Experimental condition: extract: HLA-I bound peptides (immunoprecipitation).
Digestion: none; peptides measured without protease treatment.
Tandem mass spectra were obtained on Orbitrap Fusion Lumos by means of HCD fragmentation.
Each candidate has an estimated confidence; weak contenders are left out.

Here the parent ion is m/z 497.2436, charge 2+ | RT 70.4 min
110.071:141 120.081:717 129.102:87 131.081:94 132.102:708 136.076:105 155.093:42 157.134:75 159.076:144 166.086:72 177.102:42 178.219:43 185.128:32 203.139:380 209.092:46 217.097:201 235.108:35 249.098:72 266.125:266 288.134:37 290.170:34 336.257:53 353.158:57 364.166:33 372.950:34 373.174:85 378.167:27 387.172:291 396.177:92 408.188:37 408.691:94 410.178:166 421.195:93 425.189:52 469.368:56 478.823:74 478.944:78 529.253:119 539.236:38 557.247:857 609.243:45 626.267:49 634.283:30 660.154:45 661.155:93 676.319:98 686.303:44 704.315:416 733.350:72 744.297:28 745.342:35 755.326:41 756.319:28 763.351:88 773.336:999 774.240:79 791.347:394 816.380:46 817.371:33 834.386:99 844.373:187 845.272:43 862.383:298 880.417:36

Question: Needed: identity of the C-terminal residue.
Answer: It is leucine or isoleucine (L/I).

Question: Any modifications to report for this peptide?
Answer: No modification to report.

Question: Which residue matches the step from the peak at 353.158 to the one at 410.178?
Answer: A gap of 57.020 fits glycine (G), residue mass 57.021.

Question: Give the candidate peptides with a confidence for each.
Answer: HQSGFFSAL [near certain]

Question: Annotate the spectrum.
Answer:
mz,ion
110.071,H immonium
120.081,F immonium
131.081,int SA-CO
132.102,y1
159.076,int SA
185.128,y2-H2O
203.139,y2
217.097,int FS-H2O
235.108,int FS
249.098,b2-NH3
266.125,b2
290.170,y3
353.158,b3
387.172,b7-H2O++
396.177,b7++
410.178,b4
529.253,a5
539.236,b5-H2O
557.247,b5
676.319,a6
686.303,b6-H2O
704.315,b6
763.351,a7
773.336,b7-H2O
791.347,b7
834.386,a8
844.373,b8-H2O
862.383,b8

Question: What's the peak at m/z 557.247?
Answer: The signal at m/z 557.247 corresponds to b5, namely the first 5 residues (HQSGF), charge 1+.

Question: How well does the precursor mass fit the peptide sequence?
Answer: Referenced to the computed m/z of 497.2431, the error is +1.1 ppm.

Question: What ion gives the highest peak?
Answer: The annotation at m/z 773.336 is b7-H2O, which stands for the first 7 residues (HQSGFFS), charge 1+ after loss of water.